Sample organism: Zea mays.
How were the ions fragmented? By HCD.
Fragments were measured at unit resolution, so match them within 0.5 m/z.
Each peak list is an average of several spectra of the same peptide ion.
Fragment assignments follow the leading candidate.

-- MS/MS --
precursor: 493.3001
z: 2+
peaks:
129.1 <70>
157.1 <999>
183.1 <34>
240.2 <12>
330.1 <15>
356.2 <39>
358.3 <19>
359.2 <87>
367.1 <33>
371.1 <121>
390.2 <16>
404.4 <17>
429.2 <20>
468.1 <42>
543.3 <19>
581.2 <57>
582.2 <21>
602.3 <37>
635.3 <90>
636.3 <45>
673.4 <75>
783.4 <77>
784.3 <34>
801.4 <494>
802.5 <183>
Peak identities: 801.4 [y7]; 129.1 [y1-H2O]; 371.1 [y3-H2O]; 783.4 [y7-H2O]; 367.1 [b4-H2O]; 157.1 [a2]; 784.3 [y7-H2O isotope]; 802.5 [y7 isotope]
Rank 1: AIEAVLELK (confidence 60%) or other (confidence 40%)